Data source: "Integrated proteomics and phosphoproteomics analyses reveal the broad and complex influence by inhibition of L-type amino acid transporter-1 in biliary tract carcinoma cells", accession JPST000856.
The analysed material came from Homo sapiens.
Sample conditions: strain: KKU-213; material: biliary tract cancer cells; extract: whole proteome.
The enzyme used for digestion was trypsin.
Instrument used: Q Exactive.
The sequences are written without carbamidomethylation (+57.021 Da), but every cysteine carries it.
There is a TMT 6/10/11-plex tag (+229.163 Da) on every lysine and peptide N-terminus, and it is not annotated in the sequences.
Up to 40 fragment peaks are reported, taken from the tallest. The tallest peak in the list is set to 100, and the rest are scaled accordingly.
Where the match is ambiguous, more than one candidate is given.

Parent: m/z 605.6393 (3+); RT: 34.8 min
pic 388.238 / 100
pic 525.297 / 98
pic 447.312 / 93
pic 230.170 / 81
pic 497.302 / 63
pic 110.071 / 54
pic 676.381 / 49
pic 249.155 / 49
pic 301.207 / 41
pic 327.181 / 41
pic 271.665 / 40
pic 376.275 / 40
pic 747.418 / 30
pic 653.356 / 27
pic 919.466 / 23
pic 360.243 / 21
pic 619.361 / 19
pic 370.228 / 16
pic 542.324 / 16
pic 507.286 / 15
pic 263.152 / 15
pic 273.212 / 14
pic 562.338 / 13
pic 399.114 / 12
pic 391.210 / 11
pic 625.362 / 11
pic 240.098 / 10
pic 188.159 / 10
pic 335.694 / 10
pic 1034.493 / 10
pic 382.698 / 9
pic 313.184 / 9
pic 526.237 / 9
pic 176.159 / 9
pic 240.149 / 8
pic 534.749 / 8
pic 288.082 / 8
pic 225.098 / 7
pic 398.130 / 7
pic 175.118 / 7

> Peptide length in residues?
It contains 14 residues.

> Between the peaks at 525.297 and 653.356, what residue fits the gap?
Here the gap is 128.059, a match for glutamine (Q) with its residue mass of 128.059.

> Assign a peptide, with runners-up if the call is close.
{"ASHQQN[Deamidated]GDAGGDAK": "99%"}

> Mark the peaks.
| m/z | ion |
|---|---|
| 110.071 | imm(H) |
| 225.098 | internal SH |
| 230.170 | cleaved tag |
| 263.152 | b3^2 |
| 273.212 | a1 |
| 288.082 | internal N[Deamidated]GD |
| 301.207 | b1 |
| 327.181 | b4^2 |
| 360.243 | a2 |
| 370.228 | b2-H2O |
| 376.275 | y1 |
| 382.698 | b5-NH3^2 |
| 388.238 | b2 |
| 391.210 | b5^2 |
| 447.312 | y2 |
| 497.302 | a3 |
| 507.286 | b3-H2O |
| 525.297 | b3 |
| 526.237 | b8-NH3^2 |
| 534.749 | b8^2 |
| 562.338 | y3 |
| 619.361 | y4 |
| 625.362 | a4 |
| 653.356 | b4 |
| 676.381 | y5 |
| 747.418 | y6 |
| 919.466 | y8 |
| 1034.493 | y9 |

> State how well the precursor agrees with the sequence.
By calculation the m/z is 605.6393, which means an error of 0.0 ppm.